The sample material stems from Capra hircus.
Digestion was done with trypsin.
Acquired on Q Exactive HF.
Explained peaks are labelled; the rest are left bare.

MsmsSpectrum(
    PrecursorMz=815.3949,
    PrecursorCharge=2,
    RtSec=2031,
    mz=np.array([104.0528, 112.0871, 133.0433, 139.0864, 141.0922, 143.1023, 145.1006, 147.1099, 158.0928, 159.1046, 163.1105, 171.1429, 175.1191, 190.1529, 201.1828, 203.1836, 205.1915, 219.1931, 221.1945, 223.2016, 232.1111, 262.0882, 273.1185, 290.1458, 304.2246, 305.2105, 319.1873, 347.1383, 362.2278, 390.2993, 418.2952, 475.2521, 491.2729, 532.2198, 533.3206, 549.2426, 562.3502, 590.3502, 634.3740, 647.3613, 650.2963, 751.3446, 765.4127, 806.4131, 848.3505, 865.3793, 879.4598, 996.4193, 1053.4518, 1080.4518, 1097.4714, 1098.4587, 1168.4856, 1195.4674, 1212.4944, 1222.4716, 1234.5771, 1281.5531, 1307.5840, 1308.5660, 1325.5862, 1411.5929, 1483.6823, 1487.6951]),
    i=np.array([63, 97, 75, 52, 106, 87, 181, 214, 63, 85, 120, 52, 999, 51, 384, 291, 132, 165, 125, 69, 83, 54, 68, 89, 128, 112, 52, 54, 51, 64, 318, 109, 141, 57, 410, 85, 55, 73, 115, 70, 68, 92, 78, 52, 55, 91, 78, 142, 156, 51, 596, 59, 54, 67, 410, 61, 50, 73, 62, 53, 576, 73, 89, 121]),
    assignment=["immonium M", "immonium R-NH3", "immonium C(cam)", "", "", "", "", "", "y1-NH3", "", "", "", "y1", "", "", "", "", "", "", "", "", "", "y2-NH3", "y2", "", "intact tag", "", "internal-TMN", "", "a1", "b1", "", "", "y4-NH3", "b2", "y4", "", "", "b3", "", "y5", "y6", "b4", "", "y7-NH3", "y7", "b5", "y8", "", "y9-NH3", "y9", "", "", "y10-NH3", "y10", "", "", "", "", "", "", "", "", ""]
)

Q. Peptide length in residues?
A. 11 residues long.

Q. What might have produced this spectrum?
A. [+304.2054]-LDTMNTTC[+57.0215]VDR (99%)

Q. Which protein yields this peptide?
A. Nuclear cap-binding protein subunit 1 (NCBP1, A0A452FCH8), residues 407 to 417 (not unique: other genes encoding it, 1).

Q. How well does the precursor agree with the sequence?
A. The calculated m/z is 815.3975, so the error is -3.2 ppm.

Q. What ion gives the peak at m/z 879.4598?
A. The m/z 879.4598 peak is b5, meaning the first 5 residues (LDTMN), charge 1+.